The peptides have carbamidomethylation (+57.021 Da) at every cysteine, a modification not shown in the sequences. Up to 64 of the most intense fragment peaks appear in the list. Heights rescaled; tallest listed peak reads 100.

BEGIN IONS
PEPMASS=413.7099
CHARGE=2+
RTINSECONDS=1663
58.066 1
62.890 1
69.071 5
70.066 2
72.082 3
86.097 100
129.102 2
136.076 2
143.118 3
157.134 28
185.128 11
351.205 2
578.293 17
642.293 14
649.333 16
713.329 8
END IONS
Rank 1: IAGSM[Oxidation]GFK, probability 90%
Modified residues: oxidation on M5 | Formula: C36H59N9O11S | Calculated monoisotopic mass: 825.4055 Da | Precursor error: -0.3 ppm | Matched intensity: 92% | Bond coverage: 3 of 7 | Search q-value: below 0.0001 | Neutral mass: 825.405 Da
Fragment annotation: 86.097 (imm(L/I)), 129.102 (y(1)-H2O), 157.134 (a(2)), 185.128 (b(2)), 351.205 (y(3)), 578.293 (y(6)-CH4SO), 642.293 (y(6)), 649.333 (y(7)-CH4SO), 713.329 (y(7))

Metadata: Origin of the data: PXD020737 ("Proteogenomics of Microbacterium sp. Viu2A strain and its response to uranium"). Source species: Microbacterium sp. The sample: strain: Viu2A. Digestion of the proteins employed trypsin. The mass spectrometer used for acquisition was Q Exactive HF.